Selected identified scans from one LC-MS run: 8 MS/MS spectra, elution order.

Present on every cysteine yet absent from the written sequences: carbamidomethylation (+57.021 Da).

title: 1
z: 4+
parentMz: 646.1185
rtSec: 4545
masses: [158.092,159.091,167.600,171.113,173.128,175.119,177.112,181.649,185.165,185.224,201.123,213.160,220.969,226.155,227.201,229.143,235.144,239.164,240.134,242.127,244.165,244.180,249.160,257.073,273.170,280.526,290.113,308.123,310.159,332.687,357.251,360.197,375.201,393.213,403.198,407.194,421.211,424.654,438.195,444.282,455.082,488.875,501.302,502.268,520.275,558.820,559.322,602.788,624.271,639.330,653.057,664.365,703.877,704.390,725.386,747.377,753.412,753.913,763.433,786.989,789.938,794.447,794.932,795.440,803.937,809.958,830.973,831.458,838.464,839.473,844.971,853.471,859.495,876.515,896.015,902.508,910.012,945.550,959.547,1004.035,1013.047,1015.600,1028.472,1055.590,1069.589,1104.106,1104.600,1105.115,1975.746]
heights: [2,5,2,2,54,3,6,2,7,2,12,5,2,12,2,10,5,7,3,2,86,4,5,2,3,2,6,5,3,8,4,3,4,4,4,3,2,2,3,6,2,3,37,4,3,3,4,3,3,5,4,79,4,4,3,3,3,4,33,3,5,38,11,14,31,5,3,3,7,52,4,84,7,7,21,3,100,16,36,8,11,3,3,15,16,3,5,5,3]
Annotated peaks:
mz,ion
244.165,y2 +PK
357.251,y3 +I
444.282,y4 +S
501.302,y5 +G
664.365,y6 +Y
332.687,y6^2
763.433,y7 +V
876.515,y8 +L
794.447,y22^3
201.123,b2 +TV
747.377,b7
703.877,b13^2
803.937,b15^2 +LS
853.471,b16^2 +V
910.012,b17^2 +L
959.547,b18^2 +V
1069.589,b20^2 +YG
226.155,y2-H2O
859.495,y8-NH3
240.134,b3-H2O
794.932,b15-H2O^2
1104.106,b21-H2O^2
1104.600,b21-NH3^2
173.128,a2
171.113,LG internal
185.165,VL-CO internal
213.160,VL internal
290.113,YGS-H2O internal
308.123,YGS internal
375.201,GFLG internal
407.194,VYGS internal
421.211,YGSI internal
795.440,b15-H2O^2 iso1
Call: TVGERGFLGLYRGLSVLVYGSIPK [fairly confident, 90%]

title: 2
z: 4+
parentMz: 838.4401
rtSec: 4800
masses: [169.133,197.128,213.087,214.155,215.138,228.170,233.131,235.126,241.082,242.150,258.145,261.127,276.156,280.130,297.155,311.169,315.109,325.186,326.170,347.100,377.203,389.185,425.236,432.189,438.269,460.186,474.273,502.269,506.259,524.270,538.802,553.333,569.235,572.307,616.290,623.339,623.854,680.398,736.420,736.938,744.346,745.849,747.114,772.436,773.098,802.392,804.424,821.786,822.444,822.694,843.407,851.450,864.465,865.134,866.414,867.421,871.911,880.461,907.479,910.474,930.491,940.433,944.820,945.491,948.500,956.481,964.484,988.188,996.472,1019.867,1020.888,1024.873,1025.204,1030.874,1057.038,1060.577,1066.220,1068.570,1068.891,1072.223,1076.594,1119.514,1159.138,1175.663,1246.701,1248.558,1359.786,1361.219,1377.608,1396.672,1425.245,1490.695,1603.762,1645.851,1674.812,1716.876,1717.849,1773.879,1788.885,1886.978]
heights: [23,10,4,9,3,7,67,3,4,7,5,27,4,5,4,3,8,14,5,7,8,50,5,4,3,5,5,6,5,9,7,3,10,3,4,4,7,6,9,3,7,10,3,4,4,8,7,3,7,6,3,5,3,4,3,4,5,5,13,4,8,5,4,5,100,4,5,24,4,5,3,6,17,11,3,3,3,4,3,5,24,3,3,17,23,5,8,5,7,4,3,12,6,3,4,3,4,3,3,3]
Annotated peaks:
mz,ion
276.156,y2 +EK
377.203,y3 +T
524.270,y4 +F
623.339,y5 +V
736.420,y6 +L
851.450,y7 +D
948.500,y8 +P
1076.594,y9 +K
538.802,y9^2
1175.663,y10 +V
1246.701,y11 +A
623.854,y11^2
1359.786,y12 +I
680.398,y12^2
736.938,y13^2 +I
772.436,y20^3
864.465,y22^3 +EF
907.479,y23^3 +E
1425.245,y24^2 +E
988.188,y25^3 +I
1030.874,y26^3 +Q
1068.570,y27^3 +L
261.127,b2 +M(+15.99)L
389.185,b3 +Q
502.269,b4 +I
996.472,b16^2
258.145,y2-H2O
506.259,y4-H2O
930.491,y8-H2O
197.128,b2-CH4SO
325.186,b3-CH4SO
438.269,b4-CH4SO
233.131,a2
474.273,a4
213.087,PD internal
214.155,LQ-CO internal
228.170,VK internal
242.150,LQ internal
326.170,PDL internal
347.100,CAD internal
425.236,PDLV internal
460.186,ICAD internal
572.307,PDLVF internal
Call: M(+15.99)LQIEEEFVQRICADIIAVKPDLVFTEK [confident, 99%]

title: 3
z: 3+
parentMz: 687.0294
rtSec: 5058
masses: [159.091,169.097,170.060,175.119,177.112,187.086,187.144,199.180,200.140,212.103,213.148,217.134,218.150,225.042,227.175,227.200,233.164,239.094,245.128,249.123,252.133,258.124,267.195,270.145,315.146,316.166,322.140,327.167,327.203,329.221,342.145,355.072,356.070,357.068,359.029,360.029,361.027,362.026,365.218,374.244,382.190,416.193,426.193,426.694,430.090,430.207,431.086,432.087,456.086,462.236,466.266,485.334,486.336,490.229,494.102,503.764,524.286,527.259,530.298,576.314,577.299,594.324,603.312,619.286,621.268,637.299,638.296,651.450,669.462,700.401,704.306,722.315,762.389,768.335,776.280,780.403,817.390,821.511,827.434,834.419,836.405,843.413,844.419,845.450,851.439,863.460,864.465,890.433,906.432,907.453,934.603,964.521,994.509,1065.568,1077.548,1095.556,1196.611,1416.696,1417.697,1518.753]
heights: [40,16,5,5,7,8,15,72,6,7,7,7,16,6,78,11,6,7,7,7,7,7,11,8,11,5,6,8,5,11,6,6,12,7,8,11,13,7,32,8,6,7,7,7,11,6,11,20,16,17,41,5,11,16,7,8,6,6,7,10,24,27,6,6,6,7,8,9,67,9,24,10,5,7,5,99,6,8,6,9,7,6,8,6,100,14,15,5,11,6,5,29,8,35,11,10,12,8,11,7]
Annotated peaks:
mz,ion
218.150,y2 +AK
365.218,y3 +F
466.266,y4 +T
594.324,y5 +Q
780.403,y6 +W
851.439,y7 +A
964.521,y8 +L
1065.568,y9 +T
1196.611,y10 +M
1416.696,y12 +GY
843.413,y15^2 +PAT
227.175,b2 +IL
374.244,b3 +F
700.401,b7
863.460,b8 +Y
994.509,b9 +M
1095.556,b10 +T
200.140,y2-H2O
576.314,y5-H2O
577.299,y5-NH3
762.389,y6-H2O
382.190,y6-NH3^2
834.419,y7-NH3
524.286,y9-H2O^2
845.450,b8-H2O
1077.548,b10-H2O
199.180,a2
169.097,PA internal
217.134,FP-CO internal
245.128,FP internal
249.123,TF internal
252.133,PAT-H2O internal
258.124,AW internal
270.145,PAT internal
315.146,WQ internal
316.166,FPA internal
322.140,TGY internal
327.167,PATG internal
416.193,WQT internal
490.229,PATGY internal
621.268,PATGYM internal
159.091,immonium W
864.465,b8 iso1
1417.697,y12 iso1
Call: ILFPATGYMTLAWQTFAK [confident, 99%]

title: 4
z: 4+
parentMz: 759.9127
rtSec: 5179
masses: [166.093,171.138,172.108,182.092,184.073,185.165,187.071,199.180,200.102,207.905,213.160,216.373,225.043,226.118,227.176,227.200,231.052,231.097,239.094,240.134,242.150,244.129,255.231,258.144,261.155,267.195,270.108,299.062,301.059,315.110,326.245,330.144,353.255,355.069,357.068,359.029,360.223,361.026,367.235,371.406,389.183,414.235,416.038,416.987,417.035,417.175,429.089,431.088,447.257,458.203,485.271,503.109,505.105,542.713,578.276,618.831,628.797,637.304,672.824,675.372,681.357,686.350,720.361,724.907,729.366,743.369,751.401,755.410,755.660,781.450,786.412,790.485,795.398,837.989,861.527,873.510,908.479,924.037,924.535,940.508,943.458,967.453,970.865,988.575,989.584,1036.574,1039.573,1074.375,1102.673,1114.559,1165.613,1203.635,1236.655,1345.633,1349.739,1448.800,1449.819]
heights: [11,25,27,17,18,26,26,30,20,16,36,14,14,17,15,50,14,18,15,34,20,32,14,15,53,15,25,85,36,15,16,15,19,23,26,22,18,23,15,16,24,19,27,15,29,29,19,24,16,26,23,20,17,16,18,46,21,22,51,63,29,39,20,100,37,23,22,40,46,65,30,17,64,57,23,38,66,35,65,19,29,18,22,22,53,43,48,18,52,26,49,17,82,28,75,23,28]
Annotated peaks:
mz,ion
261.155,y2 +NK
360.223,y3 +V
447.257,y4 +S
681.357,y6 +SF
795.398,y7 +N
908.479,y8 +L
1036.574,y9 +K
1165.613,y10 +E
1236.655,y11 +A
618.831,y11^2
1349.739,y12 +L
675.372,y12^2
1448.800,y13 +V
724.907,y13^2
781.450,y14^2 +I
837.989,y15^2 +L
873.510,y16^2 +A
924.037,y17^2 +T
200.102,b2 +QA
244.129,y2-NH3
182.092,b2-H2O
330.144,b3-NH3
458.203,b4-H2O
686.350,b6-NH3
743.369,b7-NH3
943.458,b9-NH3
637.304,b12-H2O^2
1345.633,b13-NH3
672.824,b13-H2O^2
729.366,b14-H2O^2
172.108,a2
755.410,parent-H2O^4
755.660,parent-NH3^4
185.165,IV-CO internal
187.071,GE internal
199.180,LI-CO internal
213.160,IV internal
227.176,LI internal
231.097,TE internal
240.134,EK-H2O internal
258.144,EK internal
326.245,LIV internal
414.235,EKVG internal
485.271,EKLN internal
924.535,y17^2 iso1
Call: QAFEKVGEATETALIVLAEKLNSFSVNK [confident, 99%]

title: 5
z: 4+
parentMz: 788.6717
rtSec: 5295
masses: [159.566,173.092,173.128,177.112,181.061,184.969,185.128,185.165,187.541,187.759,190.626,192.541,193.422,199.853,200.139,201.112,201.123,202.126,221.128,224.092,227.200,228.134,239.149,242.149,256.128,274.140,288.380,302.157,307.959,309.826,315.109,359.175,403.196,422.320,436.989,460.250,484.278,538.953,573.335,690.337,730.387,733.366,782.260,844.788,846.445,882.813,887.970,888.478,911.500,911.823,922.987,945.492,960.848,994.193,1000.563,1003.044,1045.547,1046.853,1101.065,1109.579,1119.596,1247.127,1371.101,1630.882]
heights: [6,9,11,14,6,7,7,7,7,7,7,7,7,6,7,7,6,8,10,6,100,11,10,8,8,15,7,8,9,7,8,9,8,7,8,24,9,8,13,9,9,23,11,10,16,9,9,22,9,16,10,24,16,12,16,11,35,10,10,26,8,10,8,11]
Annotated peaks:
mz,ion
460.250,y4
573.335,y5 +L
733.366,y6 +C
846.445,y7 +L
730.387,y12^2
887.970,y15^2 +TTL
945.492,y16^2 +D
1045.547,y18^2 +SL
1109.579,y19^2 +Q
173.092,b2 +TA
274.140,b3 +T
1101.065,y19-NH3^2
256.128,b3-H2O
403.196,b4-H2O
Call: TATFSISILQSLDTTLRETQVLCLSPTR [fairly confident, 90%]

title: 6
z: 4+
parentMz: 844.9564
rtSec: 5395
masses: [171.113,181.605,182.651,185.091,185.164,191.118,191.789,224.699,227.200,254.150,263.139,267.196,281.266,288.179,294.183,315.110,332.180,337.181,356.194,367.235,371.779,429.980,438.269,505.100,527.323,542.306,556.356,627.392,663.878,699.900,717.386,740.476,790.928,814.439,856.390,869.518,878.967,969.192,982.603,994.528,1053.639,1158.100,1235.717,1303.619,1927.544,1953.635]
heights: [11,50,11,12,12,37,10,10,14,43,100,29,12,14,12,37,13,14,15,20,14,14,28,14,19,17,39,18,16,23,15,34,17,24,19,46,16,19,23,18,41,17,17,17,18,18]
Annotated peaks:
mz,ion
556.356,y5
627.392,y6 +A
740.476,y7 +L
869.518,y8 +E
982.603,y9 +L
1053.639,y10 +A
527.323,y10^2
663.878,y12^2 +CI
994.528,y18^2
969.192,y27^3
878.967,y16-NH3^2
191.118,a2
254.150,PGV internal
367.235,PGVL internal
438.269,PGVLA internal
Call: AFPGVLAYNVSKAAVDQFTACIALELAPKGVR [fairly confident, 90%]

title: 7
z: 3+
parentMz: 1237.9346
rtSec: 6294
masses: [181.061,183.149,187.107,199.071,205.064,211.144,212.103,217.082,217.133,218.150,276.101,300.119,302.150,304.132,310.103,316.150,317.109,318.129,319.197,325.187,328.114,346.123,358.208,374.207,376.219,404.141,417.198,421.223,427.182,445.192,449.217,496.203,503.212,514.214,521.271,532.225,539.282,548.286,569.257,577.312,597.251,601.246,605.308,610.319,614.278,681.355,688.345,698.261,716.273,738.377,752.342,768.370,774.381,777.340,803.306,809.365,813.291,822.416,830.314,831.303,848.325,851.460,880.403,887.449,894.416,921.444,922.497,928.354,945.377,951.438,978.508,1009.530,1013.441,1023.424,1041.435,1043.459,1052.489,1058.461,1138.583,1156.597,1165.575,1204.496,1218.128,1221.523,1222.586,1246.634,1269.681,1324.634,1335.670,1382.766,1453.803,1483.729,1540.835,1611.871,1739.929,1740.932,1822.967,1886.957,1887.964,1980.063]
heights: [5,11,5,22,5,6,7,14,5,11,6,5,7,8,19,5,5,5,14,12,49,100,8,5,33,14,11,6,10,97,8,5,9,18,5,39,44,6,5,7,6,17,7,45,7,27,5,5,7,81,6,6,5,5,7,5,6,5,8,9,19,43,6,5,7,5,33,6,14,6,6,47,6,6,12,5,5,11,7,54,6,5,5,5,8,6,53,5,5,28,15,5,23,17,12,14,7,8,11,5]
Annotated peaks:
mz,ion
218.150,y2 +AK
319.197,y3 +T
376.219,y4 +G
539.282,y5 +Y
610.319,y6 +A
681.355,y7 +A
738.377,y8 +G
851.460,y9 +L
922.497,y10 +A
1009.530,y11 +S
1156.597,y12 +F
1269.681,y13 +I
1382.766,y14 +I
1453.803,y15 +A
1540.835,y16 +S
1611.871,y17 +A
1739.929,y19 +GA
1886.957,y20 +M(+15.99)
217.082,b2 +(+42.01)-SS
346.123,b3 +E
445.192,b4 +V
532.225,b5 +S
848.325,b8 +SDN
945.377,b9 +P
1058.461,b10 +I
1221.523,b11 +Y
358.208,y4-H2O
521.271,y5-H2O
1138.583,y12-H2O
1822.967,y20-CH4SO
199.071,b2-H2O
328.114,b3-H2O
427.182,b4-H2O
514.214,b5-H2O
601.246,b6-H2O
716.273,b7-H2O
830.314,b8-H2O
831.303,b8-NH3
928.354,b9-NH3
1041.435,b10-NH3
1204.496,b11-NH3
318.129,a3
417.198,a4
183.149,PI-CO internal
187.107,VS internal
205.064,M(+15.99)G internal
211.144,PI internal
212.103,NP internal
276.101,M(+15.99)GA internal
302.150,GPF internal
304.132,GVM(+15.99) internal
316.150,SEV internal
317.109,SDN internal
325.187,NPI internal
374.207,PIY internal
404.141,SSDN internal
449.217,GPFF internal
548.286,PFFGV internal
1740.932,y19 iso1
1887.964,y20 iso1
Call: (+42.01)-SSEVSSDNPIYGPFFGVM(+15.99)GAASAIIFSALGAAYGTAK [confident, 99%]

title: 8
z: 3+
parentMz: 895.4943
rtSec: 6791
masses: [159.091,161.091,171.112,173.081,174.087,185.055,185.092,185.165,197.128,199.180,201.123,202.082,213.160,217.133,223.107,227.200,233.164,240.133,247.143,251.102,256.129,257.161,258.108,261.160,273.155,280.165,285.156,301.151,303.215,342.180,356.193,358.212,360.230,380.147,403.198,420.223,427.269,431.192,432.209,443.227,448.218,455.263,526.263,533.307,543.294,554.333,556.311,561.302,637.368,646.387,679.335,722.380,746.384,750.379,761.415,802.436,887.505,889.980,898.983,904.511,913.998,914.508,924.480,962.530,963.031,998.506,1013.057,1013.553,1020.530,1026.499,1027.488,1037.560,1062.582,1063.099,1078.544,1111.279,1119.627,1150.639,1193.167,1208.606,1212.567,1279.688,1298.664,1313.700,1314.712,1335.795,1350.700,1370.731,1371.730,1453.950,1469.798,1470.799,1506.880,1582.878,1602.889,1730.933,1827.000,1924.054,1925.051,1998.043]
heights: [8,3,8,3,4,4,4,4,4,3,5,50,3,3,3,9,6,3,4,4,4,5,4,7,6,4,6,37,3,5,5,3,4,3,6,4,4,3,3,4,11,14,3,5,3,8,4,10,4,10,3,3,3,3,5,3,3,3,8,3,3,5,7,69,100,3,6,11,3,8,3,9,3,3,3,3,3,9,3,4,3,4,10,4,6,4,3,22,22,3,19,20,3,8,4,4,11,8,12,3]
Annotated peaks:
mz,ion
303.215,y2 +RK
533.307,y4 +TE
646.387,y5 +L
924.480,y7 +YD
1037.560,y8 +I
1150.639,y9 +L
1313.700,y10 +Y
1370.731,y11 +G
1469.798,y12 +V
1582.878,y13 +I
1827.000,y15 +PF
913.998,y15^2
962.530,y16^2 +P
1013.057,y17^2 +T
1062.582,y18^2 +V
202.082,b2 +SN
301.151,b3 +V
448.218,b4 +F
561.302,b5 +I
761.415,b7 +VT
1924.054,b17
1020.530,y8-NH3
185.055,b2-NH3
431.192,b4-NH3
543.294,b5-H2O
174.087,a2
273.155,a3
420.223,a4
185.165,IV-CO internal
201.123,VT internal
213.160,IV internal
233.164,FI-CO internal
247.143,VF internal
261.160,FI internal
342.180,PPF internal
358.212,PFI internal
360.230,VFI internal
443.227,TPPF internal
455.263,PPFI internal
554.333,PPFIV internal
914.508,y15^2 iso1
963.031,y16^2 iso1
1013.553,y17^2 iso1
1371.730,y11 iso1
1470.799,y12 iso1
1925.051,b17 iso1
Call: SNVFIVTPPFIVGYLIYDLTERK [confident, 99%]

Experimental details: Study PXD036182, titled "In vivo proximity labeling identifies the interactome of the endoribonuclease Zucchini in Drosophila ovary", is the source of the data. The sample analysed here came from Drosophila melanogaster. TurboID proximity labeling in Drosophila ovaries was used to map the proximal proteome of the piRNA biogenesis endoribonuclease Zucchini (Zuc). Biotinylated peptides from ovaries expressing Zuc-TurboID were compared with a control TurboID construct, here a nuclear export signal (NES) TurboID. Ovaries lysed in SDS, acetone precipitated, urea denatured, reduced, alkylated, trypsin digested; biotinylated peptides enriched on streptavidin beads and eluted with acetonitrile/TFA; label-free LC-MS/MS on Orbitrap Eclipse. Peptides were produced with trypsin as the protease. These are HCD spectra acquired on Orbitrap Eclipse.